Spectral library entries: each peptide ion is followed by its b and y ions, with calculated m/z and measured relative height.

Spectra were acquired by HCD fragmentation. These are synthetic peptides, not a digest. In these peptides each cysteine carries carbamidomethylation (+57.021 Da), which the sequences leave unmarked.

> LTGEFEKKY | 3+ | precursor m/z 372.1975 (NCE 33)
* 182.081 -> 604 y1
* 215.139 -> 155 b2
* 310.176 -> 1000 y2
* 357.695 -> 379 y5++
* 422.216 -> 121 y6++
* 438.271 -> 776 y3
* 450.727 -> 517 y7++
* 501.251 -> 276 y8++
* 567.314 -> 396 y4
* 714.382 -> 638 y5
* 843.425 -> 190 y6
* 900.446 -> 241 y7

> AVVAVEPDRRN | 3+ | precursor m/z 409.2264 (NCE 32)
* 171.113 -> 470 b2
* 223.135 -> 220 y3++
* 270.181 -> 100 b3
* 289.162 -> 40 y2
* 329.175 -> 240 y5++
* 393.696 -> 30 y6++
* 443.230 -> 190 y7++
* 445.263 -> 80 y3
* 478.749 -> 680 y8++
* 528.283 -> 1000 y9++

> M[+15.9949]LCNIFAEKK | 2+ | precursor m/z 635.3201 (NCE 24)
* 147.113 -> 280 y1
* 261.127 -> 400 b2
* 275.208 -> 460 y2
* 404.250 -> 120 y3
* 421.157 -> 240 b3
* 475.287 -> 220 y4
* 505.260 -> 180 y8++
* 535.200 -> 120 b4
* 561.802 -> 80 y9++
* 622.356 -> 490 y5
* 648.284 -> 360 b5
* 735.440 -> 150 y6
* 795.353 -> 80 b6
* 849.483 -> 420 y7
* 866.390 -> 70 b7
* 995.432 -> 210 b8
* 1009.514 -> 1000 y8
* 1122.598 -> 150 y9

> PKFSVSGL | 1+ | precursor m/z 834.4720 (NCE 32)
* 226.155 -> 1000 b2
* 276.155 -> 240 y3
* 373.223 -> 740 b3
* 460.255 -> 500 b4
* 559.324 -> 810 b5
* 609.324 -> 190 y6
* 646.356 -> 490 b6
* 703.377 -> 240 b7
* 737.419 -> 190 y7

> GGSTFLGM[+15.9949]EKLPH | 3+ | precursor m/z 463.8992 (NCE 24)
* 115.050 -> 80 b2
* 156.077 -> 80 y1
* 202.082 -> 80 b3
* 253.130 -> 80 y2
* 303.130 -> 20 b4
* 366.214 -> 20 y3
* 385.697 -> 20 y6++
* 414.208 -> 650 y7++
* 450.198 -> 20 b5
* 470.750 -> 580 y8++
* 494.309 -> 10 y4
* 544.284 -> 1000 y9++
* 594.808 -> 340 y10++
* 620.304 -> 40 b7
* 623.351 -> 20 y5
* 638.324 -> 170 y11++
* 827.408 -> 40 y7
* 940.492 -> 20 y8

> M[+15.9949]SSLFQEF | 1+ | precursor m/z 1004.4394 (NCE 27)
* 166.086 -> 305 y1
* 235.075 -> 1000 b2
* 295.129 -> 126 y2
* 322.107 -> 568 b3
* 423.187 -> 495 y3
* 435.191 -> 705 b4
* 570.256 -> 347 y4
* 582.259 -> 695 b5
* 683.340 -> 147 y5
* 710.318 -> 474 b6
* 839.360 -> 558 b7

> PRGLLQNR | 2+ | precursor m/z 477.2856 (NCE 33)
* 175.119 -> 880 y1
* 254.161 -> 330 b2
* 289.162 -> 80 y2
* 417.220 -> 160 y3
* 424.267 -> 110 b4
* 428.759 -> 150 y7++
* 530.305 -> 160 y4
* 537.351 -> 240 b5
* 643.389 -> 100 y5
* 665.409 -> 230 b6
* 700.410 -> 1000 y6
* 779.452 -> 220 b7